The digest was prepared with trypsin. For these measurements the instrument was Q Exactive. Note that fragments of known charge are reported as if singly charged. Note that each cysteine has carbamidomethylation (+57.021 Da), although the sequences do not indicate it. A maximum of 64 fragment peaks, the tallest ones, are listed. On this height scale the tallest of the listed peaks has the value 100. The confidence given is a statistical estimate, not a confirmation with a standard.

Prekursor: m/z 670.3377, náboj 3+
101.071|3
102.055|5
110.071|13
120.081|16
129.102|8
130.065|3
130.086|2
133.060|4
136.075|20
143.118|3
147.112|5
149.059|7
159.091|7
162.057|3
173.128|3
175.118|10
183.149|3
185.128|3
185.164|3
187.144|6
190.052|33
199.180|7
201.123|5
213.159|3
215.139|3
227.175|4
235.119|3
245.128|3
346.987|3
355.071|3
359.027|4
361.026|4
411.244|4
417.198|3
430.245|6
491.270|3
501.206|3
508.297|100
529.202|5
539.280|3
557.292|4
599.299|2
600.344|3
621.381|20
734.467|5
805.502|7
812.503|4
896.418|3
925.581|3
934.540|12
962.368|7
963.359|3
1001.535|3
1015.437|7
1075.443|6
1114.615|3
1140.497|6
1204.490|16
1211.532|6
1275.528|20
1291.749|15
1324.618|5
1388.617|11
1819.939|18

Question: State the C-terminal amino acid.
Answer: R = arginine.

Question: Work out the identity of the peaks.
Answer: {"175.118": "y1", "411.244": "y3", "508.297": "y4", "621.381": "y5", "734.467": "y6", "805.502": "y7", "934.540": "y8", "1291.749": "y11", "1819.939": "y15", "190.052": "b1", "962.368": "b7", "1075.443": "b8", "1204.490": "b9", "1275.528": "b10", "1388.617": "b11", "491.270": "y4-NH3", "1140.497": "b9-CH4SO", "1211.532": "b10-CH4SO", "1324.618": "b11-CH4SO", "162.057": "a1", "185.128": "internal-AL", "199.180": "internal-LL-CO", "227.175": "internal-LL", "235.119": "internal-HP", "245.128": "internal-PF", "529.202": "internal-DEFH", "102.055": "immonium E", "110.071": "immonium H", "120.081": "immonium F"}

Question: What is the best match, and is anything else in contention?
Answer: [Acetyl]-M[Oxidation]DEFHPFIEALLPHVR - 99%

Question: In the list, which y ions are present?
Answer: y1, y3, y4, y5, y6, y7, y8, y11 and y15.

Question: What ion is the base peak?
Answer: For m/z 508.297, the assignment is y4: the last 4 residues (PHVR), charge 1+.